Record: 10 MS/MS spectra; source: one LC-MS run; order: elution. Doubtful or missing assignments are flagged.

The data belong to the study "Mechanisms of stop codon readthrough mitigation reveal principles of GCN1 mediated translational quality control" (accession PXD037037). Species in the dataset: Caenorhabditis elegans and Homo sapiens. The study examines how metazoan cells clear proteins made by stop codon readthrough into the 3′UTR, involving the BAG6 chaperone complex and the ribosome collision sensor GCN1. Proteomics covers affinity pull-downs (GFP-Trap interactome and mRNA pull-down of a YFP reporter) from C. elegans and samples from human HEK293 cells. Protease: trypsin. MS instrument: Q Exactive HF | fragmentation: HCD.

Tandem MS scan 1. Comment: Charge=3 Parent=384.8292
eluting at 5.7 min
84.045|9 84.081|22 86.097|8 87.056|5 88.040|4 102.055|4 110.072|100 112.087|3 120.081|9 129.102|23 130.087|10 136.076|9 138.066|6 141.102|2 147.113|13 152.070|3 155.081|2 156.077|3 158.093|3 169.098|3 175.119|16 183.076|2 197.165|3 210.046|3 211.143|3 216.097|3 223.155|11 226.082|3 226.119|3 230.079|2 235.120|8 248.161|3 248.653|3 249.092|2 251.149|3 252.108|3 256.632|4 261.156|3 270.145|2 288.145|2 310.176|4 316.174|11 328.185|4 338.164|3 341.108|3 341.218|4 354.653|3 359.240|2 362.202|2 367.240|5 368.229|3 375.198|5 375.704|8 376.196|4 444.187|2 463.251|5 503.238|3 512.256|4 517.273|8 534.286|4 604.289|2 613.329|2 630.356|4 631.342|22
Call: unassigned

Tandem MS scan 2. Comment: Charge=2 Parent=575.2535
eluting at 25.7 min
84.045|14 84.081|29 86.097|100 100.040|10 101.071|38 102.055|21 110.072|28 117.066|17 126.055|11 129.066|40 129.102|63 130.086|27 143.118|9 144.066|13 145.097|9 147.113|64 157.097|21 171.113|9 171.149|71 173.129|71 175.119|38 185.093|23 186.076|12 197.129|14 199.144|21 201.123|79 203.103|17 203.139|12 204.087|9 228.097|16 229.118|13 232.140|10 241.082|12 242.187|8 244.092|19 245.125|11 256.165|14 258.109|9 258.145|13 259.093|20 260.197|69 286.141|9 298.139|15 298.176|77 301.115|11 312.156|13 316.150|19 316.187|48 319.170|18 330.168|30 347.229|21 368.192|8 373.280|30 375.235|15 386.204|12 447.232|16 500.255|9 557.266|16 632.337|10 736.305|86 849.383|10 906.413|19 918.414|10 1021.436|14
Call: GADGLC[Carbamidomethyl]Q[Deamidated]QSGR (highly likely)
Protein's organism: Caenorhabditis elegans | Order not fixed by the main ion series: G1-A2, C6-Q7
Fragment annotation:
84.045|14[immonium Q-NH3] 84.081|29[n/a] 86.097|100[immonium L/I] 100.040|10[n/a] 101.071|38[a2] 102.055|21[n/a] 110.072|28[n/a] 117.066|17[n/a] 126.055|11[n/a] 129.066|40[b2] 129.102|63[n/a] 130.086|27[n/a] 143.118|9[n/a] 144.066|13[n/a] 145.097|9[n/a] 147.113|64[n/a] 157.097|21[n/a] 171.113|9[n/a] 171.149|71[n/a] 173.129|71[n/a] 175.119|38[y1] 185.093|23[n/a] 186.076|12[n/a] 197.129|14[n/a] 199.144|21[n/a] 201.123|79[n/a] 203.103|17[n/a] 203.139|12[n/a] 204.087|9[n/a] 228.097|16[n/a] 229.118|13[n/a] 232.140|10[y2] 241.082|12[n/a] 242.187|8[n/a] 244.092|19[b3] 245.125|11[n/a] 256.165|14[n/a] 258.109|9[n/a] 258.145|13[n/a] 259.093|20[n/a] 260.197|69[n/a] 286.141|9[DGL internal] 298.139|15[n/a] 298.176|77[n/a] 301.115|11[b4] 312.156|13[n/a] 316.150|19[n/a] 316.187|48[n/a] 319.170|18[y3] 330.168|30[n/a] 347.229|21[n/a] 368.192|8[n/a] 373.280|30[n/a] 375.235|15[n/a] 386.204|12[n/a] 447.232|16[y4] 500.255|9[n/a] 557.266|16[n/a] 632.337|10[n/a] 736.305|86[y6] 849.383|10[y7] 906.413|19[y8] 918.414|10[n/a] 1021.436|14[y9]

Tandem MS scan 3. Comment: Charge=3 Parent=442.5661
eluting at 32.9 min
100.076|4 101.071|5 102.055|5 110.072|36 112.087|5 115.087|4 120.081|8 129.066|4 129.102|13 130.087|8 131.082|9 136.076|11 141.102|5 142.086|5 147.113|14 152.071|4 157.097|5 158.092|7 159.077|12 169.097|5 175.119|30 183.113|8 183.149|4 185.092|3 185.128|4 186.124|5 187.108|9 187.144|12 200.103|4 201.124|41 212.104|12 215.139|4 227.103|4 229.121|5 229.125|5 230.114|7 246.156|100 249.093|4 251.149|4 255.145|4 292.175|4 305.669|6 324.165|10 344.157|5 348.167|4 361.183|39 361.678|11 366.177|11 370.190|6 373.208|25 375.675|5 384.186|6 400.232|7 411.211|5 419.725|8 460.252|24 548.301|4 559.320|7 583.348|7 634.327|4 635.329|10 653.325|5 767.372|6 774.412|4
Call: DLHK[Carboxymethyl]TNVVDAR (more likely than not)
Fragment annotation:
100.076|4[n/a] 101.071|5[n/a] 102.055|5[n/a] 110.072|36[immonium H] 112.087|5[immonium R-NH3] 115.087|4[n/a] 120.081|8[n/a] 129.066|4[n/a] 129.102|13[n/a] 130.087|8[n/a] 131.082|9[n/a] 136.076|11[n/a] 141.102|5[n/a] 142.086|5[n/a] 147.113|14[n/a] 152.071|4[n/a] 157.097|5[n/a] 158.092|7[y1-NH3] 159.077|12[n/a] 169.097|5[n/a] 175.119|30[y1] 183.113|8[n/a] 183.149|4[n/a] 185.092|3[n/a] 185.128|4[n/a] 186.124|5[n/a] 187.108|9[n/a] 187.144|12[n/a] 200.103|4[n/a] 201.124|41[a2] 212.104|12[n/a] 215.139|4[n/a] 227.103|4[n/a] 229.121|5[b2] 229.125|5[n/a] 230.114|7[n/a] 246.156|100[y2] 249.093|4[n/a] 251.149|4[LH internal] 255.145|4[n/a] 292.175|4[n/a] 305.669|6[n/a] 324.165|10[HK[Carboxymethyl] internal] 344.157|5[y3-NH3] 348.167|4[b3-H2O] 361.183|39[y3] 361.678|11[n/a] 366.177|11[b3] 370.190|6[n/a] 373.208|25[n/a] 375.675|5[b6-NH3^2+] 384.186|6[b6^2+] 400.232|7[n/a] 411.211|5[n/a] 419.725|8[n/a] 460.252|24[y4] 548.301|4[n/a] 559.320|7[y5] 583.348|7[n/a] 634.327|4[n/a] 635.329|10[n/a] 653.325|5[b5] 767.372|6[b6] 774.412|4[y7]

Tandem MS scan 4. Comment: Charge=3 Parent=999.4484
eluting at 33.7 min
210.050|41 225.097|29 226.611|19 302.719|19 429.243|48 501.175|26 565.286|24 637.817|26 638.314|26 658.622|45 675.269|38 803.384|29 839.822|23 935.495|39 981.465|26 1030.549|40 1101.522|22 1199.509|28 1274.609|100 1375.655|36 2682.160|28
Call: HSEM[Oxidation]PSSSSTTNSAAQTPSTSVTHSTTEK at M+2 (highly likely)
Protein's organism: Caenorhabditis elegans | Order not fixed by the main ion series: H1-S2, E3-M4, P5-S13, A14-Q16, P18-V22, T23-H24, S25-K29
Fragment annotation:
210.050|41[n/a] 225.097|29[b2] 226.611|19[n/a] 302.719|19[n/a] 429.243|48[n/a] 501.175|26[b4] 565.286|24[y5] 637.817|26[y12^2+] 638.314|26[y12^2+ 13C] 658.622|45[n/a] 675.269|38[b13^2+] 803.384|29[y7] 839.822|23[n/a] 935.495|39[n/a] 981.465|26[n/a] 1030.549|40[n/a] 1101.522|22[n/a] 1199.509|28[n/a] 1274.609|100[y12] 1375.655|36[y13] 2682.160|28[n/a]

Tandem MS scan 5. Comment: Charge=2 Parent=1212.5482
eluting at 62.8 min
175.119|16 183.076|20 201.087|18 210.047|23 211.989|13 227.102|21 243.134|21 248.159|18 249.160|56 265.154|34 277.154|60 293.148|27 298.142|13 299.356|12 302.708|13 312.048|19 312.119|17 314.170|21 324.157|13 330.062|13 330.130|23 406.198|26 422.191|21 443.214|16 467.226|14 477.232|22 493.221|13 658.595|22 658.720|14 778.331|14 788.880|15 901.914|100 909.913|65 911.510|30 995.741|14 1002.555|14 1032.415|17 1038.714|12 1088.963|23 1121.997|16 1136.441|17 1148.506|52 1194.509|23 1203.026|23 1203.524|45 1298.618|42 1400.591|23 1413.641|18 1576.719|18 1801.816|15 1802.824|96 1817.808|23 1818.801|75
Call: YLEAEP[Oxidation]EYDEEEHREQITK (more likely than not)
Fragment annotation:
175.119|16[n/a] 183.076|20[n/a] 201.087|18[n/a] 210.047|23[n/a] 211.989|13[n/a] 227.102|21[n/a] 243.134|21[n/a] 248.159|18[y2] 249.160|56[a2] 265.154|34[n/a] 277.154|60[b2] 293.148|27[n/a] 298.142|13[n/a] 299.356|12[n/a] 302.708|13[n/a] 312.048|19[n/a] 312.119|17[EAE-H2O internal] 314.170|21[LEA internal] 324.157|13[n/a] 330.062|13[n/a] 330.130|23[EAE internal] 406.198|26[b3] 422.191|21[n/a] 443.214|16[LEAE internal] 467.226|14[n/a] 477.232|22[b4] 493.221|13[n/a] 658.595|22[n/a] 658.720|14[n/a] 778.331|14[n/a] 788.880|15[y12^2+] 901.914|100[n/a] 909.913|65[y14^2+] 911.510|30[y7] 995.741|14[n/a] 1002.555|14[n/a] 1032.415|17[b16^2+] 1038.714|12[n/a] 1088.963|23[b17^2+] 1121.997|16[y18-H2O^2+] 1136.441|17[n/a] 1148.506|52[n/a] 1194.509|23[n/a] 1203.026|23[n/a] 1203.524|45[prec-H2O^2+] 1298.618|42[y10] 1400.591|23[n/a] 1413.641|18[y11] 1576.719|18[y12] 1801.816|15[y14-NH3] 1802.824|96[n/a] 1817.808|23[n/a] 1818.801|75[y14]

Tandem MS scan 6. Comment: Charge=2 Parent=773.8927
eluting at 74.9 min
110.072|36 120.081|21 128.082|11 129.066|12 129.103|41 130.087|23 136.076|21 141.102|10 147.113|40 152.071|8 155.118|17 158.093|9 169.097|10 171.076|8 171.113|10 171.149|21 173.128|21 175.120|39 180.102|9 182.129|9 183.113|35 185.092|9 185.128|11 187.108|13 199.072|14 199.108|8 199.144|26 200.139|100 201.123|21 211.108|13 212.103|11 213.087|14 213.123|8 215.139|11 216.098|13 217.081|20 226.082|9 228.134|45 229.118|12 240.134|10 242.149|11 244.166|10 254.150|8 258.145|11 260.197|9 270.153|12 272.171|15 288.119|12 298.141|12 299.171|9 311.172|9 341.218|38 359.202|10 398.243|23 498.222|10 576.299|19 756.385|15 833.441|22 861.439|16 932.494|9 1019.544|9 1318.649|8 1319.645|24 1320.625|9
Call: QVSEAAVAASELNEK at M+1 (about even)
Fragment annotation:
110.072|36[n/a] 120.081|21[n/a] 128.082|11[n/a] 129.066|12[n/a] 129.103|41[y1-H2O] 130.087|23[y1-NH3] 136.076|21[n/a] 141.102|10[n/a] 147.113|40[y1] 152.071|8[n/a] 155.118|17[n/a] 158.093|9[n/a] 169.097|10[n/a] 171.076|8[n/a] 171.113|10[n/a] 171.149|21[n/a] 173.128|21[n/a] 175.120|39[n/a] 180.102|9[n/a] 182.129|9[n/a] 183.113|35[n/a] 185.092|9[n/a] 185.128|11[n/a] 187.108|13[n/a] 199.072|14[n/a] 199.108|8[n/a] 199.144|26[n/a] 200.139|100[a2] 201.123|21[n/a] 211.108|13[b2-NH3] 212.103|11[n/a] 213.087|14[n/a] 213.123|8[n/a] 215.139|11[n/a] 216.098|13[n/a] 217.081|20[n/a] 226.082|9[n/a] 228.134|45[b2] 229.118|12[n/a] 240.134|10[n/a] 242.149|11[AAV internal] 244.166|10[n/a] 254.150|8[n/a] 258.145|11[y2-H2O] 260.197|9[n/a] 270.153|12[n/a] 272.171|15[n/a] 288.119|12[SEA internal] 298.141|12[b3-NH3] 299.171|9[n/a] 311.172|9[n/a] 341.218|38[n/a] 359.202|10[n/a] 398.243|23[n/a] 498.222|10[b5-NH3] 576.299|19[n/a] 756.385|15[b8] 833.441|22[n/a] 861.439|16[y8] 932.494|9[n/a] 1019.544|9[n/a] 1318.649|8[y13] 1319.645|24[y13 13C] 1320.625|9[n/a]

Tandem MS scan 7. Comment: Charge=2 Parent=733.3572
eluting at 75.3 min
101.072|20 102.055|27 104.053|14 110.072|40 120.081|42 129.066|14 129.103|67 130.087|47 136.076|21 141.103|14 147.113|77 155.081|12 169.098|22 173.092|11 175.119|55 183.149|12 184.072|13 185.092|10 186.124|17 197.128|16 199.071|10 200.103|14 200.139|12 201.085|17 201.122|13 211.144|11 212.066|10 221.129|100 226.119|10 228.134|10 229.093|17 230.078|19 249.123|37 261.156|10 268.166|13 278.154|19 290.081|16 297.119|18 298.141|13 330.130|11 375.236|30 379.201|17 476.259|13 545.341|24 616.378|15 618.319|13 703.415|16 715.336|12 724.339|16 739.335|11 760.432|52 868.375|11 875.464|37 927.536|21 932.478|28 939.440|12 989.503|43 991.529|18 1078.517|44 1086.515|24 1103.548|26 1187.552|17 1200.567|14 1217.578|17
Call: NDESLRELETMK at M+1 (more likely than not)
Fragment annotation:
101.072|20[n/a] 102.055|27[immonium E] 104.053|14[immonium M] 110.072|40[n/a] 120.081|42[n/a] 129.066|14[n/a] 129.103|67[y1-H2O] 130.087|47[y1-NH3] 136.076|21[n/a] 141.103|14[n/a] 147.113|77[y1] 155.081|12[n/a] 169.098|22[n/a] 173.092|11[n/a] 175.119|55[n/a] 183.149|12[n/a] 184.072|13[n/a] 185.092|10[n/a] 186.124|17[n/a] 197.128|16[n/a] 199.071|10[n/a] 200.103|14[n/a] 200.139|12[n/a] 201.085|17[n/a] 201.122|13[n/a] 211.144|11[n/a] 212.066|10[b2-H2O] 221.129|100[n/a] 226.119|10[n/a] 228.134|10[n/a] 229.093|17[n/a] 230.078|19[b2] 249.123|37[n/a] 261.156|10[n/a] 268.166|13[n/a] 278.154|19[y2] 290.081|16[n/a] 297.119|18[n/a] 298.141|13[n/a] 330.130|11[n/a] 375.236|30[n/a] 379.201|17[y3] 476.259|13[n/a] 545.341|24[n/a] 616.378|15[n/a] 618.319|13[y10^2+] 703.415|16[n/a] 715.336|12[b6] 724.339|16[prec-NH3^2+] 739.335|11[n/a] 760.432|52[n/a] 868.375|11[n/a] 875.464|37[n/a] 927.536|21[n/a] 932.478|28[n/a] 939.440|12[n/a] 989.503|43[n/a] 991.529|18[n/a] 1078.517|44[n/a] 1086.515|24[b9] 1103.548|26[n/a] 1187.552|17[b10] 1200.567|14[n/a] 1217.578|17[n/a]

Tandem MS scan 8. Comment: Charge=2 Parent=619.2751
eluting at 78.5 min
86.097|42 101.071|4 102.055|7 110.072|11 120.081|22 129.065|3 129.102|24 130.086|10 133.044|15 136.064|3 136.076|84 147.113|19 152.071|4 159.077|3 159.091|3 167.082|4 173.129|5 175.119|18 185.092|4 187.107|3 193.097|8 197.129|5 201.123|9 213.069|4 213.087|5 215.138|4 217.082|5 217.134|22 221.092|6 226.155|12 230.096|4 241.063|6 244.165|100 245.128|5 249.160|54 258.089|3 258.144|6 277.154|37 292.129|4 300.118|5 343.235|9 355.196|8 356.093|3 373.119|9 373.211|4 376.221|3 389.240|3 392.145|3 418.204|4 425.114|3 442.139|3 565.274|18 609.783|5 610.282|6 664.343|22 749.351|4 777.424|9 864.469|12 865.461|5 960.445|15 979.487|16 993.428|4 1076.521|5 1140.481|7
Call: PFEDMNDLEK (more likely than not)
Fragment annotation:
86.097|42[immonium L/I] 101.071|4[n/a] 102.055|7[immonium E] 110.072|11[n/a] 120.081|22[immonium F] 129.065|3[n/a] 129.102|24[y1-H2O] 130.086|10[y1-NH3] 133.044|15[n/a] 136.064|3[n/a] 136.076|84[n/a] 147.113|19[y1] 152.071|4[n/a] 159.077|3[n/a] 159.091|3[n/a] 167.082|4[n/a] 173.129|5[n/a] 175.119|18[n/a] 185.092|4[n/a] 187.107|3[n/a] 193.097|8[n/a] 197.129|5[n/a] 201.123|9[n/a] 213.069|4[n/a] 213.087|5[n/a] 215.138|4[n/a] 217.082|5[n/a] 217.134|22[a2] 221.092|6[n/a] 226.155|12[n/a] 230.096|4[n/a] 241.063|6[n/a] 244.165|100[n/a] 245.128|5[b2] 249.160|54[n/a] 258.089|3[n/a] 258.144|6[y2-H2O] 277.154|37[n/a] 292.129|4[n/a] 300.118|5[n/a] 343.235|9[n/a] 355.196|8[n/a] 356.093|3[n/a] 373.119|9[n/a] 373.211|4[n/a] 376.221|3[n/a] 389.240|3[y3] 392.145|3[n/a] 418.204|4[n/a] 425.114|3[n/a] 442.139|3[n/a] 565.274|18[n/a] 609.783|5[n/a] 610.282|6[n/a] 664.343|22[n/a] 749.351|4[y6] 777.424|9[n/a] 864.469|12[n/a] 865.461|5[n/a] 960.445|15[n/a] 979.487|16[n/a] 993.428|4[y8] 1076.521|5[n/a] 1140.481|7[y9]

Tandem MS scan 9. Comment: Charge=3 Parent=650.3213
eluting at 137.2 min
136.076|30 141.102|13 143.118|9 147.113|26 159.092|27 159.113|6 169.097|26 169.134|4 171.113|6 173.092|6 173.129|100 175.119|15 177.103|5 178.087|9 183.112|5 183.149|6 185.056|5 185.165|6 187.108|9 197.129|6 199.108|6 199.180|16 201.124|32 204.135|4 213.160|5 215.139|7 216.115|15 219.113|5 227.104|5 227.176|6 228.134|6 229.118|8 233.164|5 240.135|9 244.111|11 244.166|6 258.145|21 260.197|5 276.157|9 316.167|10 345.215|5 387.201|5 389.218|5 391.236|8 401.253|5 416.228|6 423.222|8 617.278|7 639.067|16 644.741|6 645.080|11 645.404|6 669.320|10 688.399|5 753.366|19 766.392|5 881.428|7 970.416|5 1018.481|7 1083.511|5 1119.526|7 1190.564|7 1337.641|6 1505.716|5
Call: TVGWPAFATHDETLFEK (almost certain)
Protein's organism: Caenorhabditis elegans | Peptide ends: one end was not made by the enzyme | Order not fixed by the main ion series: T1-V2, P5-A6, E12-L14
Fragment annotation:
136.076|30[n/a] 141.102|13[PA-CO internal] 143.118|9[n/a] 147.113|26[y1] 159.092|27[immonium W] 159.113|6[n/a] 169.097|26[PA internal] 169.134|4[n/a] 171.113|6[n/a] 173.092|6[AT internal] 173.129|100[a2] 175.119|15[n/a] 177.103|5[n/a] 178.087|9[n/a] 183.112|5[b2-H2O] 183.149|6[n/a] 185.056|5[n/a] 185.165|6[n/a] 187.108|9[n/a] 197.129|6[TL-H2O internal] 199.108|6[n/a] 199.180|16[n/a] 201.124|32[b2] 204.135|4[n/a] 213.160|5[n/a] 215.139|7[TL internal] 216.115|15[n/a] 219.113|5[AF internal] 227.104|5[n/a] 227.176|6[n/a] 228.134|6[n/a] 229.118|8[n/a] 233.164|5[n/a] 240.135|9[b3-H2O] 244.111|11[n/a] 244.166|6[n/a] 258.145|21[b3] 260.197|5[n/a] 276.157|9[y2] 316.167|10[PAF internal] 345.215|5[n/a] 387.201|5[PAFA internal] 389.218|5[n/a] 391.236|8[n/a] 401.253|5[n/a] 416.228|6[n/a] 423.222|8[y3] 617.278|7[n/a] 639.067|16[n/a] 644.741|6[n/a] 645.080|11[n/a] 645.404|6[n/a] 669.320|10[y11^2+] 688.399|5[n/a] 753.366|19[y13^2+] 766.392|5[y6] 881.428|7[y7] 970.416|5[n/a] 1018.481|7[y8] 1083.511|5[n/a] 1119.526|7[y9] 1190.564|7[y10] 1337.641|6[y11] 1505.716|5[y13]

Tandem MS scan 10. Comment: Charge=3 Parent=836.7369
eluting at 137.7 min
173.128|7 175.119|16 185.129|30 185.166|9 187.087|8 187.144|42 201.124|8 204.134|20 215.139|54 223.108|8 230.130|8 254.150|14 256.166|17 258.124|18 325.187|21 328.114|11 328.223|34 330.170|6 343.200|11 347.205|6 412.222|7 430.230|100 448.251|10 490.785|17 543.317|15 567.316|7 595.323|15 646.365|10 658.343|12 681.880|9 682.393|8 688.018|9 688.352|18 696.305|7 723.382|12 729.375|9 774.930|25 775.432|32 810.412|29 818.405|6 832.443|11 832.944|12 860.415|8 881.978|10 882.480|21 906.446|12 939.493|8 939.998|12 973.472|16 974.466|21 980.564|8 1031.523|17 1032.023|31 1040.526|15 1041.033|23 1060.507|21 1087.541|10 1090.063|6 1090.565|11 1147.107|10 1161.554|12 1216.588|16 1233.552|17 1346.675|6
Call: AWVDSHPIPDDLTSYSQFTATR at M+1 (almost certain)
Protein's organism: Caenorhabditis elegans | Order not fixed by the main ion series: A1-W2, V3-H6, P7-I8, P9-D11, A20-T21
Fragment annotation:
173.128|7[n/a] 175.119|16[y1] 185.129|30[n/a] 185.166|9[n/a] 187.087|8[n/a] 187.144|42[n/a] 201.124|8[n/a] 204.134|20[n/a] 215.139|54[n/a] 223.108|8[n/a] 230.130|8[a2] 254.150|14[n/a] 256.166|17[n/a] 258.124|18[b2] 325.187|21[n/a] 328.114|11[n/a] 328.223|34[n/a] 330.170|6[n/a] 343.200|11[n/a] 347.205|6[y3] 412.222|7[n/a] 430.230|100[n/a] 448.251|10[y4] 490.785|17[n/a] 543.317|15[n/a] 567.316|7[n/a] 595.323|15[y5] 646.365|10[n/a] 658.343|12[n/a] 681.880|9[n/a] 682.393|8[n/a] 688.018|9[n/a] 688.352|18[n/a] 696.305|7[b6] 723.382|12[y6] 729.375|9[n/a] 774.930|25[n/a] 775.432|32[n/a] 810.412|29[y7] 818.405|6[n/a] 832.443|11[n/a] 832.944|12[n/a] 860.415|8[n/a] 881.978|10[n/a] 882.480|21[n/a] 906.446|12[b8] 939.493|8[n/a] 939.998|12[n/a] 973.472|16[y8] 974.466|21[n/a] 980.564|8[n/a] 1031.523|17[n/a] 1032.023|31[n/a] 1040.526|15[n/a] 1041.033|23[n/a] 1060.507|21[y9] 1087.541|10[n/a] 1090.063|6[n/a] 1090.565|11[n/a] 1147.107|10[n/a] 1161.554|12[y10] 1216.588|16[n/a] 1233.552|17[b11] 1346.675|6[n/a]